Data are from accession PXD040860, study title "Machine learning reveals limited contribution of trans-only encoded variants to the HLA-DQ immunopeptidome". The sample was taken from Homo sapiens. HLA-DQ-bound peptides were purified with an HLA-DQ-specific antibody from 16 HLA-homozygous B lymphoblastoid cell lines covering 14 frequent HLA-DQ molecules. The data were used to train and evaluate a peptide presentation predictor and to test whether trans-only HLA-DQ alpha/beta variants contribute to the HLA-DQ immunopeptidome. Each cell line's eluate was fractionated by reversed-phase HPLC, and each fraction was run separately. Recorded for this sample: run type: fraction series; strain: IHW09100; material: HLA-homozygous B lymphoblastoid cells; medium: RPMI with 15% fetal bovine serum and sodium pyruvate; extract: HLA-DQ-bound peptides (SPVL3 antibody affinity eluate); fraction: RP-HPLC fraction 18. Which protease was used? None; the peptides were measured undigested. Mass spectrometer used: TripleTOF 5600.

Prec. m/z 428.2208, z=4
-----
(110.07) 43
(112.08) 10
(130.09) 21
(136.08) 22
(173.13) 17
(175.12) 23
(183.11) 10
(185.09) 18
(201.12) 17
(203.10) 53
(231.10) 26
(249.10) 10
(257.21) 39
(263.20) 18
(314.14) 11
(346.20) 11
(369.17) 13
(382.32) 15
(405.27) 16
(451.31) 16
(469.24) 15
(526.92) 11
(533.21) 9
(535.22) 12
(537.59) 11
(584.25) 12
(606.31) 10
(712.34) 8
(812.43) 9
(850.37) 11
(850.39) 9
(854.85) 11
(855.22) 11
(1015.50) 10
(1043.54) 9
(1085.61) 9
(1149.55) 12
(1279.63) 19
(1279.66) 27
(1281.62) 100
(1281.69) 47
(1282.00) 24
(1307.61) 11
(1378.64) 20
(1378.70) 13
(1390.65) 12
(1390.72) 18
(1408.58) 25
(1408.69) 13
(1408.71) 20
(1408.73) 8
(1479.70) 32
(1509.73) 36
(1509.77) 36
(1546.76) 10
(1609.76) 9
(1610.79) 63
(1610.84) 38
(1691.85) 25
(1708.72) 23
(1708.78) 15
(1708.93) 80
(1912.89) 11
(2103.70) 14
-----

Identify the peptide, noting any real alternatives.
1. VTTEVKSVEMHHEAL - 99%

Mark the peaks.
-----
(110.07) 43 [imm. H]
(112.08) 10 [?]
(130.09) 21 [?]
(136.08) 22 [?]
(173.13) 17 [a2]
(175.12) 23 [?]
(183.11) 10 [b2-H2O]
(185.09) 18 [?]
(201.12) 17 [b2]
(203.10) 53 [?]
(231.10) 26 [?]
(249.10) 10 [?]
(257.21) 39 [?]
(263.20) 18 [?]
(314.14) 11 [?]
(346.20) 11 [?]
(369.17) 13 [y6++]
(382.32) 15 [?]
(405.27) 16 [?]
(451.31) 16 [?]
(469.24) 15 [y4]
(526.92) 11 [b14+++]
(533.21) 9 [?]
(535.22) 12 [?]
(537.59) 11 [y14+++]
(584.25) 12 [?]
(606.31) 10 [y5]
(712.34) 8 [?]
(812.43) 9 [?]
(850.37) 11 [?]
(850.39) 9 [?]
(854.85) 11 [?]
(855.22) 11 [?]
(1015.50) 10 [?]
(1043.54) 9 [?]
(1085.61) 9 [?]
(1149.55) 12 [?]
(1279.63) 19 [?]
(1279.66) 27 [y11]
(1281.62) 100 [?]
(1281.69) 47 [?]
(1282.00) 24 [?]
(1307.61) 11 [?]
(1378.64) 20 [?]
(1378.70) 13 [b12]
(1390.65) 12 [y12-H2O]
(1390.72) 18 [?]
(1408.58) 25 [?]
(1408.69) 13 [y12]
(1408.71) 20 [?]
(1408.73) 8 [?]
(1479.70) 32 [?]
(1509.73) 36 [y13]
(1509.77) 36 [?]
(1546.76) 10 [?]
(1609.76) 9 [?]
(1610.79) 63 [y14]
(1610.84) 38 [?]
(1691.85) 25 [?]
(1708.72) 23 [?]
(1708.78) 15 [?]
(1708.93) 80 [?]
(1912.89) 11 [?]
(2103.70) 14 [?]
-----

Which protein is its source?
Elongation factor 1-alpha 1 (EEF1A1, P68104), residues 285 to 299; the same sequence is also encoded elsewhere (other genes: 1).

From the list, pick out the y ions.
y4, y5, y6, y11, y12, y13 and y14.

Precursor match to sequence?
The expected m/z is 428.2186, making the error +5.1 ppm.